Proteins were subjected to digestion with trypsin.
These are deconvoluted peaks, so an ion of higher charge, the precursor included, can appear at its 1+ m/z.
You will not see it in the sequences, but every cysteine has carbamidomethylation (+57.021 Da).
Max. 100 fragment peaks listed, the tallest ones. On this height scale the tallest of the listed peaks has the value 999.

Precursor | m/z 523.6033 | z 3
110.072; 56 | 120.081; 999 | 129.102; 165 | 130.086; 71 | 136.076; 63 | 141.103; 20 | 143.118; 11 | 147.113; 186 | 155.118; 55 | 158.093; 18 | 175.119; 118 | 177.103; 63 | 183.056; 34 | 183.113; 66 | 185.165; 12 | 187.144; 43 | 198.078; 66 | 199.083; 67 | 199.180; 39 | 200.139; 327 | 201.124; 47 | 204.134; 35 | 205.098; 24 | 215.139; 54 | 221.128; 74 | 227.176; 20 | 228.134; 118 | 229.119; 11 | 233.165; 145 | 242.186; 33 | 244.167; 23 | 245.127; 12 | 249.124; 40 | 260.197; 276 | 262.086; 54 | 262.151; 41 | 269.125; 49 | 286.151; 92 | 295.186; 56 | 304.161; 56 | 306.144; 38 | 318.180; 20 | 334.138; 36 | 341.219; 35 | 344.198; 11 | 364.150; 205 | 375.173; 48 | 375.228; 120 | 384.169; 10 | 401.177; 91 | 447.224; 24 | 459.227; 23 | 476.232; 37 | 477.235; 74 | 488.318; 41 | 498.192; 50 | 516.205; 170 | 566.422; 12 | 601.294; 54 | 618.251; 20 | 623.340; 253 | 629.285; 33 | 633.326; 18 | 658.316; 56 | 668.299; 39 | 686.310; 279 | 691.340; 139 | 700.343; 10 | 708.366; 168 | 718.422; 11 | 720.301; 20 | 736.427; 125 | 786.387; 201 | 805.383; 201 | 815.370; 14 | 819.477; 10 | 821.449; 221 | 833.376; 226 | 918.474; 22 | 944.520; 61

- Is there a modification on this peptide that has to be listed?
  Yes, namely deamidation on N3.

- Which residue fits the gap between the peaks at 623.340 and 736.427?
  The interval measures 113.087 and matches leucine or isoleucine (L/I), residue mass 113.084.

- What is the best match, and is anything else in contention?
  ERN[Deamidated]DLGFLTFDLK
Assignment confidence: secure

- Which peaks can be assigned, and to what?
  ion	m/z
y1	147.11
y2	260.20
y3	375.23
y5	623.34
y6	736.43
b2	286.15
b3	401.18
b4	516.21
b5	629.29
b6	686.31
b7	833.38
y1-H2O	129.10
y1-NH3	130.09
y2-H2O	242.19
y11-H2O²⁺	633.33
b2-NH3	269.13
b4-H2O	498.19
b5-H2O²⁺	306.14
b6-H2O	668.30
b7-H2O	815.37
a5	601.29
a6	658.32
a7	805.38
int GF-CO	177.10
int LT-CO	187.14
int DL-CO	201.12
int GF	205.10
int LT	215.14
int TF-CO	221.13
int DL	229.12
int TF	249.12
int LGF	318.18
int TFD	364.15
int LTFD	477.24
immonium F	120.08

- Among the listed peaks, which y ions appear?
  y1, y2, y3, y5 and y6.

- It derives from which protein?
  Signal peptidase complex subunit 3 (LOC118263785, A0A9R0E8R9, Spodoptera frugiperda), residues 220 to 232; the same sequence is also encoded elsewhere (other genes: 2).

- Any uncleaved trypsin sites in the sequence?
  After R2; 1 in total.

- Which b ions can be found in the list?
  b2, b3, b4, b5, b6 and b7.